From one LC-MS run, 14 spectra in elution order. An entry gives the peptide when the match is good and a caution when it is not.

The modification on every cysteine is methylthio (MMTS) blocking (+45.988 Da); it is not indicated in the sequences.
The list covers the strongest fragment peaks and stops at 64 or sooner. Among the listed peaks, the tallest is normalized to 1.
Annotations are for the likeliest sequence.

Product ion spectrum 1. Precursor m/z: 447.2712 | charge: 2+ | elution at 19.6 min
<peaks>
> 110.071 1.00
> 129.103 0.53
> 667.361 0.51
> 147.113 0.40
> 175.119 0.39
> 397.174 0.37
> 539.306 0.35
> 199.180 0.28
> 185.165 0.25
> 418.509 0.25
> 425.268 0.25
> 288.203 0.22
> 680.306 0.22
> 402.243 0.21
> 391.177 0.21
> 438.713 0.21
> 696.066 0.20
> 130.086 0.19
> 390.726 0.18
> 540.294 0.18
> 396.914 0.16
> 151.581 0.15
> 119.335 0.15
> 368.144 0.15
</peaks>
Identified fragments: 175.12 -> y1 +R | 402.24 -> y3 +VQ | 539.31 -> y4 +H | 667.36 -> y5 +Q | 390.73 -> y6 2+ +L | 199.18 -> a2 | 110.07 -> imm H
Likeliest peptide: ILQHVQR (0.85) or another sequence or form (0.15)
Calculated monoisotopic mass: 892.5243 Da; Measured neutral mass: 892.528 Da

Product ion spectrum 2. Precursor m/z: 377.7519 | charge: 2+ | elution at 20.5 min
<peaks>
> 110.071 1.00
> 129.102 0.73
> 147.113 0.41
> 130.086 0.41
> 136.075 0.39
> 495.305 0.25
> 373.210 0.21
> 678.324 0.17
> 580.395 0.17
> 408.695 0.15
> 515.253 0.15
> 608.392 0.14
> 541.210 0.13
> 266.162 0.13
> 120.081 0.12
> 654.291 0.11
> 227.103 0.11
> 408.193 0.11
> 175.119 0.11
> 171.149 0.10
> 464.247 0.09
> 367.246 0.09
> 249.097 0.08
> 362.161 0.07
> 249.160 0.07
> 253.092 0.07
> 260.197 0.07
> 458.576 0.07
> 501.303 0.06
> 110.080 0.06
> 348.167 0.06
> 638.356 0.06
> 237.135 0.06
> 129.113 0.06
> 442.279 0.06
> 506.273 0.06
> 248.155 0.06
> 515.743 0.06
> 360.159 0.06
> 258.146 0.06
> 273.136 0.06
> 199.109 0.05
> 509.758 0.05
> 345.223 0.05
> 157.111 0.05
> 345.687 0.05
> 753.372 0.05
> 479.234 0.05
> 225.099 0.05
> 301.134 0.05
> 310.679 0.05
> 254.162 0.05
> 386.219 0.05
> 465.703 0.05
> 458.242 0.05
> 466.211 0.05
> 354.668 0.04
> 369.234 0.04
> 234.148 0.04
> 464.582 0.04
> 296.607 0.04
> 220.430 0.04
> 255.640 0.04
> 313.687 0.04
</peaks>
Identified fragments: no assignments
Likeliest peptide: no reliable match
Measured neutral mass: 753.489 Da

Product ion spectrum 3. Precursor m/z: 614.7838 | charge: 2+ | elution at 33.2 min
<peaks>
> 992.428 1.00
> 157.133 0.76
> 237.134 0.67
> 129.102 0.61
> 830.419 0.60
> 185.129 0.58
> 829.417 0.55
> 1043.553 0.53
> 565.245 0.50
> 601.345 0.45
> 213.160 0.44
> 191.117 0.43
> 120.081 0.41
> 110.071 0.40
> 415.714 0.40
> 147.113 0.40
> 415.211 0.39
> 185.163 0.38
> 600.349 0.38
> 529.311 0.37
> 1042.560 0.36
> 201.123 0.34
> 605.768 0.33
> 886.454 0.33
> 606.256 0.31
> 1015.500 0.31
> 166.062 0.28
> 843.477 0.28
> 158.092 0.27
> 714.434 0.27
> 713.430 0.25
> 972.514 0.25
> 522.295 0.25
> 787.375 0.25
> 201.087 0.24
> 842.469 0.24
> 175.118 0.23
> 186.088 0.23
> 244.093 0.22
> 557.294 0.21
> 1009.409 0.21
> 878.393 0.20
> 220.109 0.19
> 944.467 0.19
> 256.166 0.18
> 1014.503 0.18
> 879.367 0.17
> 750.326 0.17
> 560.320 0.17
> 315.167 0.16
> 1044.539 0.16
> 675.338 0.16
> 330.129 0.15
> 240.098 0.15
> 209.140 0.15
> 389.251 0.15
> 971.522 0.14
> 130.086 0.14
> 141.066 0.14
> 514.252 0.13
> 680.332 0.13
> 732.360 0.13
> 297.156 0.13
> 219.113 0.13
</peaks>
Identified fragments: 175.12 -> y1 +R | 389.25 -> y3 +IT | 750.33 -> y6 +CPD | 878.39 -> y7 +Q | 992.43 -> y8 +N | 565.25 -> y9 2+ +H | 237.13 -> b2 +VH | 158.09 -> y1-NH3 | 209.14 -> a2 | 110.07 -> imm H
Likeliest peptide: VHNQCPDITR (0.99)
Calculated monoisotopic mass: 1227.5489 Da; Protein: Carboxypeptidase N catalytic chain (Cpn1, Q9EQV8); Measured neutral mass: 1227.553 Da

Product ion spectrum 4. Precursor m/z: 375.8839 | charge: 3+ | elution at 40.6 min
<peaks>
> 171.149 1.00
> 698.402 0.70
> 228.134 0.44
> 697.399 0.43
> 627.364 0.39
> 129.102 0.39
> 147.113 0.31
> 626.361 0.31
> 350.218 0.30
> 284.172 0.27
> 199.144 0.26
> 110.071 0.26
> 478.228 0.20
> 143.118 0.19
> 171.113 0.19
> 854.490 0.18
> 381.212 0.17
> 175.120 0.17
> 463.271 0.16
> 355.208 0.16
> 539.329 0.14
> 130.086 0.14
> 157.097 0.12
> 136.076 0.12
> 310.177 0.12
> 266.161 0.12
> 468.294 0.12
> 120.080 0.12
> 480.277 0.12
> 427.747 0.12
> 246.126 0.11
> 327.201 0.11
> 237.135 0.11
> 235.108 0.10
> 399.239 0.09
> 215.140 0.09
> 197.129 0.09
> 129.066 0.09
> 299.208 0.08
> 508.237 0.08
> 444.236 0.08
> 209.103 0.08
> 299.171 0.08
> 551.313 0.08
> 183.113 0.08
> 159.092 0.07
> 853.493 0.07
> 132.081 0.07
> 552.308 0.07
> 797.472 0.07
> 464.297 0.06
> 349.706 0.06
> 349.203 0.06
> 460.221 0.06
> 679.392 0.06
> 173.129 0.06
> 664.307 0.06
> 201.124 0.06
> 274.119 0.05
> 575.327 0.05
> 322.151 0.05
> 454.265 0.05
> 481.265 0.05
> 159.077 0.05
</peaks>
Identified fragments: 147.11 -> y1 +K | 310.18 -> y2 +Y | 381.21 -> y3 +A | 480.28 -> y4 +V | 551.31 -> y5 +A | 237.14 -> b2 +VH | 350.22 -> b3 +L | 575.33 -> b5 +PQ | 129.10 -> y1-H2O | 130.09 -> y1-NH3 | 481.27 -> b9-H2O 2+ | 110.07 -> imm H | 136.08 -> imm Y
Likeliest peptide: VHLPQAVAYK (0.90)
Calculated monoisotopic mass: 1124.6342 Da; Protein: Epiplakin 1 (Eppk1, A0A8I6AHY5); Measured neutral mass: 1124.630 Da
Probably mixed in: VVAGVASALAHK, charge 3, m/z 374.89; its peaks: 199.14 -> b2 | 284.17 -> y2 | 327.20 -> b4 | 355.21 -> y3 | 468.29 -> y4 | 539.33 -> y5 | 626.36 -> y6 | 697.40 -> y7 | 853.49 -> y9

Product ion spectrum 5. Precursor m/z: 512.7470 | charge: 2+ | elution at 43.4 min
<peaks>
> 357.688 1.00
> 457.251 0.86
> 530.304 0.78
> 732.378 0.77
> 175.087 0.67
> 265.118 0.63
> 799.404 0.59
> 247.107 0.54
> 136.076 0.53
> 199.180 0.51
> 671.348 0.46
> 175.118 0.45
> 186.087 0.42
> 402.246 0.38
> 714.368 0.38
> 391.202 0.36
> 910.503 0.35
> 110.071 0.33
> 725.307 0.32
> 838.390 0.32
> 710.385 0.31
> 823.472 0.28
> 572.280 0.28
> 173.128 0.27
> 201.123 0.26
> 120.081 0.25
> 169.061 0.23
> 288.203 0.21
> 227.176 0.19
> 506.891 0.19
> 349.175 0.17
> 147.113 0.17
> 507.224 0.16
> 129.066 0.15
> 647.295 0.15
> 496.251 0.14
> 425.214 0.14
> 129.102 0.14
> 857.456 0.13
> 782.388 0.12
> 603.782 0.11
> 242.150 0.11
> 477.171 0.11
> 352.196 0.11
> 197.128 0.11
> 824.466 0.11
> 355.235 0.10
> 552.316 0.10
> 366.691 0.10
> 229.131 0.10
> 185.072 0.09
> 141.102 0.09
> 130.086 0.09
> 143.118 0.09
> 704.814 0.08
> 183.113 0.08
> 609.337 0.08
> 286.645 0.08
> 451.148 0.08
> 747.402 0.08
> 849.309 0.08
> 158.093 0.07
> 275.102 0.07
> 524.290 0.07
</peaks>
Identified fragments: 175.12 -> y1 +R | 288.20 -> y2 +L | 402.25 -> y3 +N | 530.30 -> y4 +Q | 391.20 -> y6 2+ +NH | 158.09 -> y1-NH3 | 110.07 -> imm H
Likeliest peptide: QDNHQNLR (0.80) or another sequence or form (0.20)
Measured neutral mass: 1023.479 Da

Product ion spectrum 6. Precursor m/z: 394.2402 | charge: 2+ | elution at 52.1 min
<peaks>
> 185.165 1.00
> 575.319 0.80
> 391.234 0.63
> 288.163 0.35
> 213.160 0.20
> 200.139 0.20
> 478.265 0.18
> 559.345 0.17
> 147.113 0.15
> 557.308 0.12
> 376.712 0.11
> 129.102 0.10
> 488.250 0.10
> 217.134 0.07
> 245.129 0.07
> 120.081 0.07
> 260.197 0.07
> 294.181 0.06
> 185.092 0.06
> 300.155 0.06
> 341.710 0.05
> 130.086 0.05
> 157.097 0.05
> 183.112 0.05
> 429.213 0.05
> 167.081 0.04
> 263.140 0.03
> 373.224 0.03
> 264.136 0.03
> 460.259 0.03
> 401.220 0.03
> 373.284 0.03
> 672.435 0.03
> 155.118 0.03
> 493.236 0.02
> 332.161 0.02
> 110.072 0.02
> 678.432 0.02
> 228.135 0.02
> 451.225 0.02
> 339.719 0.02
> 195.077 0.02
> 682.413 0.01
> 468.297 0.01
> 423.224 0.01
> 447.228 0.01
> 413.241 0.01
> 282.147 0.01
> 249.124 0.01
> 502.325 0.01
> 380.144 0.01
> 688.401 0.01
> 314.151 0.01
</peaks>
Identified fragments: 147.11 -> y1 +K | 294.18 -> y2 +F | 391.23 -> y3 +P | 478.27 -> y4 +S | 575.32 -> y5 +P | 288.16 -> y5 2+ | 688.40 -> y6 +I | 213.16 -> b2 +VI | 129.10 -> y1-H2O | 130.09 -> y1-NH3 | 373.22 -> y3-H2O | 460.26 -> y4-H2O | 557.31 -> y5-H2O | 185.17 -> a2 | 157.10 -> int. PS-CO | 167.08 -> int. PS-H2O | 185.09 -> int. PS | 217.13 -> int. PF-CO | 245.13 -> int. PF | 264.14 -> int. PSP-H2O | 282.15 -> int. PSP | 314.15 -> int. SPF-H2O | 332.16 -> int. SPF | 429.21 -> int. PSPF | 120.08 -> imm F
Likeliest peptide: VIPSPFK (0.95)
Calculated monoisotopic mass: 786.4640 Da; Protein: Serine hydroxymethyltransferase (Shmt2, A6HQW0); Measured neutral mass: 786.466 Da

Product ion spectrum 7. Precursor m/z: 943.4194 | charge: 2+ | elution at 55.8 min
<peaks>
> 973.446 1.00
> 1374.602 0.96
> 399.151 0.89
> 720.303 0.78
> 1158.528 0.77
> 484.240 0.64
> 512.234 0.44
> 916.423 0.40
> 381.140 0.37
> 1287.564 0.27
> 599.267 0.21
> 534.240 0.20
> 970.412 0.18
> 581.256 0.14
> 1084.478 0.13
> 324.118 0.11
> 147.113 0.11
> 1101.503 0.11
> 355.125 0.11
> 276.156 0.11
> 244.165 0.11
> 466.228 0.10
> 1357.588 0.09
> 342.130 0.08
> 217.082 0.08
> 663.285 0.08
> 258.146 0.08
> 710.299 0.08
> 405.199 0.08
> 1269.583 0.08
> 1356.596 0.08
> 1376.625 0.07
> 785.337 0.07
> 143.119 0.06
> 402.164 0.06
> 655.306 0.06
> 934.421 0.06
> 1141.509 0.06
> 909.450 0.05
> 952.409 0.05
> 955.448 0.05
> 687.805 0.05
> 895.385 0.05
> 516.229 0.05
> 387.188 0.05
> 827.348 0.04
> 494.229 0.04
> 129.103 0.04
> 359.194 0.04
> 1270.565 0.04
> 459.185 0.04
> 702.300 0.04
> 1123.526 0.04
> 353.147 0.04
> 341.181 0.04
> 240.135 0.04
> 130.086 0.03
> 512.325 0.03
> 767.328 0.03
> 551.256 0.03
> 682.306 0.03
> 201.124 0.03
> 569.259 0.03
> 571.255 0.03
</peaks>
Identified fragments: 147.11 -> y1 +K | 276.16 -> y2 +E | 405.20 -> y3 +E | 534.24 -> y4 +E | 663.29 -> y5 +E | 720.30 -> y6 +G | 916.42 -> y8 +PV | 973.45 -> y9 +G | 1101.50 -> y10 +Q | 551.26 -> y10 2+ | 1158.53 -> y11 +G | 1287.56 -> y12 +E | 1374.60 -> y13 +S | 687.81 -> y13 2+ | 342.13 -> b3 +[Gln->pyro-Glu]-QET | 399.15 -> b4 +G | 512.23 -> b5 +I | 599.27 -> b6 +S | 785.34 -> b8 +EG | 970.41 -> b10 +QG | 129.10 -> y1-H2O | 130.09 -> y1-NH3 | 258.15 -> y2-H2O | 387.19 -> y3-H2O | 516.23 -> y4-H2O | 702.30 -> y6-H2O | 1084.48 -> y10-NH3 | 1141.51 -> y11-NH3 | 571.26 -> y11-NH3 2+ | 1356.60 -> y13-H2O | 324.12 -> b3-H2O | 381.14 -> b4-H2O | 494.23 -> b5-H2O | 581.26 -> b6-H2O | 710.30 -> b7-H2O | 895.39 -> b9-H2O | 952.41 -> b10-H2O | 484.24 -> a5 | 934.42 -> prec-H2O 2+ | 201.12 -> int. IS | 217.08 -> int. SE | 359.19 -> int. TGIS | 402.16 -> int. SEGQ | 1357.59 -> y13-H2O 13C
Likeliest peptide: [Gln->pyro-Glu]-QETGISEGQGPVGEEEEK (0.99)
Calculated monoisotopic mass: 1884.8225 Da; Measured neutral mass: 1884.824 Da

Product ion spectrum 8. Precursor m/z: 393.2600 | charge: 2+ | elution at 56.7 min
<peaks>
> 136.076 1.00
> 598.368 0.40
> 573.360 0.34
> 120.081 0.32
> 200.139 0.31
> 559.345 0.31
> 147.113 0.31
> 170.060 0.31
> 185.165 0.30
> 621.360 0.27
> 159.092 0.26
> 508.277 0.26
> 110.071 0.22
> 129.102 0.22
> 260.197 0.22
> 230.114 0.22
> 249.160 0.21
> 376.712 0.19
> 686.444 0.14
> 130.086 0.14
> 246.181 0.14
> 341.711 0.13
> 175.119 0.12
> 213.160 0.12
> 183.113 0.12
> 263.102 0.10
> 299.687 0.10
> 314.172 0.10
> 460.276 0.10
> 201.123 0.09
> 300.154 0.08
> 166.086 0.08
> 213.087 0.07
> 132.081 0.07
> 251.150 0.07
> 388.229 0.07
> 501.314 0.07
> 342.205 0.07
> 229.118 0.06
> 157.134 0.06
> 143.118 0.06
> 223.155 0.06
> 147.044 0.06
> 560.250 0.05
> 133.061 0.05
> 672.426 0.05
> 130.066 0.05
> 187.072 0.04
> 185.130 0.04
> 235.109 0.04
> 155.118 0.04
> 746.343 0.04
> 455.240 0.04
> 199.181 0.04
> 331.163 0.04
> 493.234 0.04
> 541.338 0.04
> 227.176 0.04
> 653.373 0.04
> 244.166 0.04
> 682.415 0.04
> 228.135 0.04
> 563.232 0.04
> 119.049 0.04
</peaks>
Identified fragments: 147.11 -> y1 +K | 260.20 -> y2 +L | 460.28 -> y4 +AE | 573.36 -> y5 +L | 686.44 -> y6 +L | 213.16 -> b2 +VL | 129.10 -> y1-H2O | 130.09 -> y1-NH3 | 185.17 -> a2
Likeliest peptide: VLLAELK (0.85) or another sequence or form (0.15)
Calculated monoisotopic mass: 784.5058 Da; Measured neutral mass: 784.505 Da

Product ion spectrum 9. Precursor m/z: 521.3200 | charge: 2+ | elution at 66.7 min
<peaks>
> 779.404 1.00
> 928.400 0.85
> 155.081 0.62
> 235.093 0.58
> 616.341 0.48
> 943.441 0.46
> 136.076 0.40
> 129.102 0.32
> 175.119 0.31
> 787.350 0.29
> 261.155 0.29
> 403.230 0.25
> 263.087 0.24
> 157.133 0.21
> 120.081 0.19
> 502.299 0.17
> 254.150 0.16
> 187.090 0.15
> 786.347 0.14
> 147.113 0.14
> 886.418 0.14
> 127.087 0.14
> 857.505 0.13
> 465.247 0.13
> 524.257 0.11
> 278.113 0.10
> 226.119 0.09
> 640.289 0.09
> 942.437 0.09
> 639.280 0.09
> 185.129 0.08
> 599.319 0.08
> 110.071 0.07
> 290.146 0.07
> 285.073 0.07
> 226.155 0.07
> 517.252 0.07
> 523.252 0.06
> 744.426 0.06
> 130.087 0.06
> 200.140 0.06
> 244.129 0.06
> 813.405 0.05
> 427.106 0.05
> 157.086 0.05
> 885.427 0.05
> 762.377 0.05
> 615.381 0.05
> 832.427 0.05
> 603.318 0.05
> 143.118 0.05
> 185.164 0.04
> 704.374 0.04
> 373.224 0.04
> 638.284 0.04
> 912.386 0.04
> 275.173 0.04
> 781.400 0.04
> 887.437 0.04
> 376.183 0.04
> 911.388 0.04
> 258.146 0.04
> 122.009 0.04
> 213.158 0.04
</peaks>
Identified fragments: 147.11 -> y1 +K | 275.17 -> y2 +Q | 615.38 -> y5 +NLI | 744.43 -> y6 +E | 857.51 -> y7 +I | 185.13 -> b2 +AI | 129.10 -> y1-H2O | 130.09 -> y1-NH3 | 258.15 -> y2-NH3 | 157.13 -> a2
Likeliest peptide: AIIENLIQK (0.75) or another sequence or form (0.25)
Measured neutral mass: 1040.625 Da

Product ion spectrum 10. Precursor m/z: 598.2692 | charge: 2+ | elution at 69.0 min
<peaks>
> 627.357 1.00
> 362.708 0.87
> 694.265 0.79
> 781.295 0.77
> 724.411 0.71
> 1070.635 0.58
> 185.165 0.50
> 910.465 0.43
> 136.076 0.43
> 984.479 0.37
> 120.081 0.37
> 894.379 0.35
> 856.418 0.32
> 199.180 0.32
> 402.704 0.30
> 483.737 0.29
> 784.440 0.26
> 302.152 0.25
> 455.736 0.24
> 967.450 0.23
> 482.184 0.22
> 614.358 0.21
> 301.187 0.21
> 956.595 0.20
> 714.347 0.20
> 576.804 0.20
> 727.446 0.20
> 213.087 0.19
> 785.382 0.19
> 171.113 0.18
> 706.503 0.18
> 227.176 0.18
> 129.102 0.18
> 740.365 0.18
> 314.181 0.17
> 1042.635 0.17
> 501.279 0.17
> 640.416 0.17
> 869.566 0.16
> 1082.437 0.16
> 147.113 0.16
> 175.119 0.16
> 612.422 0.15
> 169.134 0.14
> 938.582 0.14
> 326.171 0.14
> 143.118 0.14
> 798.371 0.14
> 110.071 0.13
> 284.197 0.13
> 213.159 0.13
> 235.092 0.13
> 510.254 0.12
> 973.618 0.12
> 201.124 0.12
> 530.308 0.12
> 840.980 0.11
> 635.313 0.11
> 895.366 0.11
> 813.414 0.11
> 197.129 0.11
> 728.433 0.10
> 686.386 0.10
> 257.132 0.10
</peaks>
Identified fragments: 175.12 -> y1 +R | 482.18 -> y4 +GTC | 694.27 -> y6 +PD | 781.30 -> y7 +S | 894.38 -> y8 +L | 1082.44 -> y10 +GM | 171.11 -> b2 +LG | 302.15 -> b3 +M | 714.35 -> b7 | 143.12 -> a2
Likeliest peptide: LGMLSPDGTCR (0.99)
Calculated monoisotopic mass: 1194.5195 Da; Protein: Fatty acid synthase (Fasn, P12785); Measured neutral mass: 1194.524 Da
Probably mixed in: ILIRPLYSNPPLNGAR, charge 3, m/z 598.69; its peaks: 227.18 -> b2 | 627.36 -> y6 | 724.41 -> y7 | 956.60 -> b8 | 1070.64 -> b9

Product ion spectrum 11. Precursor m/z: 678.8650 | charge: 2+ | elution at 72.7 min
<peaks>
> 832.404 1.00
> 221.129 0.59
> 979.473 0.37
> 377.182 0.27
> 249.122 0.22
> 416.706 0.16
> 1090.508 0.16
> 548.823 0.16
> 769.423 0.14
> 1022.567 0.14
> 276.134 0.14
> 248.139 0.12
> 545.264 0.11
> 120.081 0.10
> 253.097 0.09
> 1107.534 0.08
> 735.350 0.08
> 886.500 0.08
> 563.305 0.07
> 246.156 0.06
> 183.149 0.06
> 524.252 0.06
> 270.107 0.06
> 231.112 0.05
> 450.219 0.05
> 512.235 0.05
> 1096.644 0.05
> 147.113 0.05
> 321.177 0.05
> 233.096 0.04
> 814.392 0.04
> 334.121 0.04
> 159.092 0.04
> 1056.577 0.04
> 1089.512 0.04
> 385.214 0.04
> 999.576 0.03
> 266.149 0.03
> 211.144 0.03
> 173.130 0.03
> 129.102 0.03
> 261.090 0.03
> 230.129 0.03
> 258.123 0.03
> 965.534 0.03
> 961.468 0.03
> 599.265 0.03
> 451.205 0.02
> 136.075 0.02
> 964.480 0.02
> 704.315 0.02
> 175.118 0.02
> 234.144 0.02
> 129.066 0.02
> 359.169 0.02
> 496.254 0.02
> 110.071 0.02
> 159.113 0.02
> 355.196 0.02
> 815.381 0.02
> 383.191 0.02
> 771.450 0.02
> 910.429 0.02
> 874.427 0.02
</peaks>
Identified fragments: no assignments
Likeliest peptide: none found
Measured neutral mass: 1355.715 Da
Several fragments fit a peptide of similar m/z: TFQFPGDIESSK, charge 2, m/z 678.33; its peaks: 147.11 -> y1 | 234.14 -> y2 | 249.12 -> b2 | 321.18 -> y3 | 377.18 -> b3 | 450.22 -> y4 | 524.25 -> b4 | 563.31 -> y5 | 735.35 -> y7 | 832.40 -> y8 | 979.47 -> y9 | 1107.53 -> y10

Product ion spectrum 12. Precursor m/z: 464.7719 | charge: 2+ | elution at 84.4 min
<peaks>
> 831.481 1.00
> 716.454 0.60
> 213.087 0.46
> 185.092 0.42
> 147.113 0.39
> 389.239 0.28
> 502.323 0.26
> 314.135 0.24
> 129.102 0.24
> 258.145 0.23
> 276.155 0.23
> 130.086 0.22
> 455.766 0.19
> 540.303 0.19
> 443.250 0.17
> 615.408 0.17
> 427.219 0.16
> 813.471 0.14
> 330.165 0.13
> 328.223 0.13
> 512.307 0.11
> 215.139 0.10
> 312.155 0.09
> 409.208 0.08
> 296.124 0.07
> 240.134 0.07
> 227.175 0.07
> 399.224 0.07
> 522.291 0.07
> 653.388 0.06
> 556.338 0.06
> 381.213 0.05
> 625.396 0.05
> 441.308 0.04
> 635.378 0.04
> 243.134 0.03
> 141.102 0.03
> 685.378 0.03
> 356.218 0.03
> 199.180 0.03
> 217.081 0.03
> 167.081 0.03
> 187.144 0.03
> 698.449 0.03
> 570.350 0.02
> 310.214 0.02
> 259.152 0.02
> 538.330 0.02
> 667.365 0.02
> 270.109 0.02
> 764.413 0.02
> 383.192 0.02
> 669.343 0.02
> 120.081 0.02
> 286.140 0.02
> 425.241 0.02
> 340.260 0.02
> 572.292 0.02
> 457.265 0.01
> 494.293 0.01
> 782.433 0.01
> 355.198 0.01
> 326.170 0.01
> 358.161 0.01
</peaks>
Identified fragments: 147.11 -> y1 +K | 389.24 -> y3 +EI | 502.32 -> y4 +L | 615.41 -> y5 +I | 831.48 -> y7 +SE | 185.09 -> b2 +PS | 314.14 -> b3 +E | 427.22 -> b4 +I | 540.30 -> b5 +L | 669.34 -> b6 +E | 782.43 -> b7 +I | 129.10 -> y1-H2O | 130.09 -> y1-NH3 | 813.47 -> y7-H2O | 167.08 -> b2-H2O | 296.12 -> b3-H2O | 409.21 -> b4-H2O | 522.29 -> b5-H2O | 764.41 -> b7-H2O | 286.14 -> a3 | 399.22 -> a4 | 512.31 -> a5 | 455.77 -> prec-H2O 2+ | 199.18 -> int. IL-CO | 215.14 -> int. EI-CO | 217.08 -> int. SE | 227.18 -> int. IL | 243.13 -> int. EI | 312.16 -> int. SEI-H2O | 330.17 -> int. SEI | 356.22 -> int. EIL | 443.25 -> int. SEIL
Likeliest peptide: PSEILEIK (0.90)
Calculated monoisotopic mass: 927.5277 Da; Measured neutral mass: 927.529 Da

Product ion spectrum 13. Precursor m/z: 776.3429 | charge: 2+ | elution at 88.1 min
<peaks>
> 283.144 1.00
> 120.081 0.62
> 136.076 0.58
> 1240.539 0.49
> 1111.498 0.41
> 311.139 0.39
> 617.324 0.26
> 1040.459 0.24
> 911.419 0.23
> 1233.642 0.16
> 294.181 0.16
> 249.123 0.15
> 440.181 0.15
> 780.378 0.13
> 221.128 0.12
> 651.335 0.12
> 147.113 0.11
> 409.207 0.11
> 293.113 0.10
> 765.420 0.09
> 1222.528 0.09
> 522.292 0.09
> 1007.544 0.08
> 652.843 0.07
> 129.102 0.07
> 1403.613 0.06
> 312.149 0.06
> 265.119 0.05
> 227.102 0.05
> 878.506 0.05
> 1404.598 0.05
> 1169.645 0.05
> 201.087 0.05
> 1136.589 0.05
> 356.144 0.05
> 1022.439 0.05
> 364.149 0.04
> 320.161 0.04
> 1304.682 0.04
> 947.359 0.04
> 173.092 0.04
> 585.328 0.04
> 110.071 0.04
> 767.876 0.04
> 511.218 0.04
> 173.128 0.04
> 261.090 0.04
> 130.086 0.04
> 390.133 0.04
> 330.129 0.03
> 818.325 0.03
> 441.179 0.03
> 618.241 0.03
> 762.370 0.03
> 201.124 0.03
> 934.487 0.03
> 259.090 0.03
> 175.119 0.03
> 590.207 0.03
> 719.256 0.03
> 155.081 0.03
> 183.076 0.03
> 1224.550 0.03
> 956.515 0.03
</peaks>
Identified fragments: 147.11 -> y1 +K | 294.18 -> y2 +F | 409.21 -> y3 +D | 522.29 -> y4 +L | 651.34 -> y5 +E | 780.38 -> y6 +E | 911.42 -> y7 +M | 1040.46 -> y8 +E | 1111.50 -> y9 +A | 1240.54 -> y10 +E | 1403.61 -> y11 +Y | 311.14 -> b2 +FY | 440.18 -> b3 +E | 511.22 -> b4 +A | 129.10 -> y1-H2O | 130.09 -> y1-NH3 | 762.37 -> y6-H2O | 1222.53 -> y10-H2O | 283.14 -> a2 | 173.09 -> int. EA-CO | 183.08 -> int. EA-H2O | 201.09 -> int. EA | 259.09 -> int. EE | 261.09 -> int. EM | 265.12 -> int. YE-CO | 293.11 -> int. YE | 330.13 -> int. EAE | 364.15 -> int. YEA | 390.13 -> int. EME | 120.08 -> imm F | 136.08 -> imm Y
Likeliest peptide: FYEAEMEELDFK via the M+1 peak (0.90)
Calculated monoisotopic mass: 1549.6647 Da; Measured neutral mass: 1550.671 Da (M+1 peak)
Probably mixed in: TFAPEEISAM[Oxidation]VLTK, charge 2, m/z 776.90; its peaks: 249.12 -> b2 | 320.16 -> b3 | 765.42 -> y7 | 878.51 -> y8 | 1007.54 -> y9 | 1136.59 -> y10 | 1233.64 -> y11 | 1304.68 -> y12

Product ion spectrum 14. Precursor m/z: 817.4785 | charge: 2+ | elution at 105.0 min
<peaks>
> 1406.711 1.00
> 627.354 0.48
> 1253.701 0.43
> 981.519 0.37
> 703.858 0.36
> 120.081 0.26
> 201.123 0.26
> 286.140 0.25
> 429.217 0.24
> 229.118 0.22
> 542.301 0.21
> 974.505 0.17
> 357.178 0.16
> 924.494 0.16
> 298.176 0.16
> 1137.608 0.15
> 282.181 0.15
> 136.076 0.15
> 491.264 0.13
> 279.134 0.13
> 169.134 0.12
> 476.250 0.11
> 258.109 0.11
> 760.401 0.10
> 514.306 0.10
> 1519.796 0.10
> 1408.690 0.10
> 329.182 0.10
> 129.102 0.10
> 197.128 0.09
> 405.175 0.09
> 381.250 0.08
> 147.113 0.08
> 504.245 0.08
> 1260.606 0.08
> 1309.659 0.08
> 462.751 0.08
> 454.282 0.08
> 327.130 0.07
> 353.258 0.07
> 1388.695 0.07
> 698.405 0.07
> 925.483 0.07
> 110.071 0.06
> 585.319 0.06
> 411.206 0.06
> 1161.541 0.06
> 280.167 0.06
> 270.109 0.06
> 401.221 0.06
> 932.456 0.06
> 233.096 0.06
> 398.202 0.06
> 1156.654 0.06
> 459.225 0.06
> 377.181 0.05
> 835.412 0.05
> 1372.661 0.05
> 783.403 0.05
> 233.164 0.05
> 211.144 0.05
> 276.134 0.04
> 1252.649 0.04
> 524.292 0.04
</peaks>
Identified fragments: 1156.65 -> y11 | 1253.70 -> y12 +P | 627.35 -> y12 2+ | 282.18 -> b3 +APL | 381.25 -> b4 +V | 353.26 -> a4 | 120.08 -> imm F
Likeliest peptide: APLVPPGSPVVNALFR (0.45) or another sequence or form (0.55)
Measured neutral mass: 1632.942 Da

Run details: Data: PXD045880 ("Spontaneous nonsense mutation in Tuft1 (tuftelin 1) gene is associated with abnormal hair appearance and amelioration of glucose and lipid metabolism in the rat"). The analysed material came from Rattus norvegicus. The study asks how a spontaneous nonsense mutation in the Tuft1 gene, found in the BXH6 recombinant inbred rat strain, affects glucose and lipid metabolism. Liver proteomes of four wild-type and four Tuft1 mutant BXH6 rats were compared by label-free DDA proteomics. Recorded for this sample: strain: BXH6 recombinant inbred; material: liver; genotype: wild type. The enzyme used for digestion was trypsin. Acquisition: HCD on Orbitrap Exploris 480.